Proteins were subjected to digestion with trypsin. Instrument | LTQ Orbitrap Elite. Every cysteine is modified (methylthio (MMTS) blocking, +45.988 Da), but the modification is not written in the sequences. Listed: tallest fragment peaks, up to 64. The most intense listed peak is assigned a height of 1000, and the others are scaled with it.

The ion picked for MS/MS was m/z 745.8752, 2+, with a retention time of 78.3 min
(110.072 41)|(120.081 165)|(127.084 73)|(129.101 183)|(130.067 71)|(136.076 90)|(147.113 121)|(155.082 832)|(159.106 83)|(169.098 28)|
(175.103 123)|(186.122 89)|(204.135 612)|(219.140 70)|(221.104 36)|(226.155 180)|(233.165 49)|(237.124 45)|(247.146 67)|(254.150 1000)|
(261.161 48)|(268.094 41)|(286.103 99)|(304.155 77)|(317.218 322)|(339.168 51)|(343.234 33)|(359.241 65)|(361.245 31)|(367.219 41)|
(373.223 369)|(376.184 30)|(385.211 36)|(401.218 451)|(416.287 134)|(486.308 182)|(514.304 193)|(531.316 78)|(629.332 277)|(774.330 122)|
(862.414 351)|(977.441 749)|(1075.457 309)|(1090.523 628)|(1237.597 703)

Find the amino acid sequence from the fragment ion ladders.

The precursor is at m/z 745.8752, its charge is 2+, and its neutral mass is 1489.736 Da.

From a start of water plus a proton (19.018), the y ions read from the C-terminal end:
y1 147.113: +128.095 = K
y2 204.135: +57.022 = G
y3 317.218: +113.083 = L/I
y4 416.287: +99.069 = V
y5 531.316: +115.029 = D
y ion 862.414: +331.098 = a gap (residues unknown)
y ion 977.441: +115.027 = D
y ion 1090.523: +113.082 = L/I
y ion 1237.597: +147.074 = F
What is left from the last y ion to MH+: 253.15 = a mass that would fit P + R

b series, reading in from the N-terminus, initial value a proton (1.007):
b2 155.082: +154.075 = a mass that would fit G + P
b3 254.150: +99.068 = V
b4 401.218: +147.068 = F
b5 514.304: +113.086 = L/I
b6 629.332: +115.028 = D
b ion 1075.457: +446.125 = a gap (residues unknown)

What the steps support is [154.075]VFLD[331.098]DVLGK; they leave the rest open. Read L as L or I.

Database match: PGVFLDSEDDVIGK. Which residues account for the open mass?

154.075: PG, 154.074 by calculation
331.098: SED, 331.102 by calculation
Whole peptide: calculated 1489.730 Da, measured 1489.736.

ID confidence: 0.99
Ions assigned:
b3 254.150
b2 155.082
y9 977.441
y11 1237.597
y10 1090.523
y2 204.135
b4 401.218
a4 373.223
y8 862.414
y3 317.218
b10 1075.457
b6 629.332
b5 514.304
y1-H2O 129.101
a5 486.308
a3 226.155
immonium F 120.081
y4 416.287
y1 147.113
y2-H2O 186.122
y5 531.316
a2 127.084
int(VF) 247.146
int(FL-CO) 233.165
int(FL) 261.161
int(DVIG) 385.211
int(FLD) 376.184